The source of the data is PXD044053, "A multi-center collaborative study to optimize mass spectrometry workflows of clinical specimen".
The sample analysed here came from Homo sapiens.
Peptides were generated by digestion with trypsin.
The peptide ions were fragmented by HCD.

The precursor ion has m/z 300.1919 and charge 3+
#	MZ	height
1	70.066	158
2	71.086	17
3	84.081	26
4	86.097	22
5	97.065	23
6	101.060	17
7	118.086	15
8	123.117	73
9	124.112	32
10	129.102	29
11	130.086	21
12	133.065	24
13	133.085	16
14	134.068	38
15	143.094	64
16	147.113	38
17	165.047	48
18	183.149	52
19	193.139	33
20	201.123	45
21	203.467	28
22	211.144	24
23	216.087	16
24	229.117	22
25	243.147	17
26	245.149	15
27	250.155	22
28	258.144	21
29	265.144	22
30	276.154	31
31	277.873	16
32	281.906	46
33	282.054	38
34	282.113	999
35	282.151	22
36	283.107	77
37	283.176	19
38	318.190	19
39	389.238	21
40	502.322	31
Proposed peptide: VTPVLLEK
Certainty: 0.90
Mods: none
Calculated monoisotopic mass: 897.5535 Da
Precursor mass error: +0.4 ppm
Intensity explained: 19%
Bond coverage: 5 of 7
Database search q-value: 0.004
Protein: Receptor-type tyrosine-protein phosphatase-like N (PTPRN, Q16849)
Species: Homo sapiens
Annotation: imm. P (70.066) | b2+ (201.123) | y1+ (147.113) | y2+ (276.154) | y4+ (502.322) | y1-H2O+ (129.102) | imm. K-NH3 (84.081) | imm. L/I (86.097) | y2-H2O+ (258.144) | y3+ (389.238) | y1-NH3+ (130.086)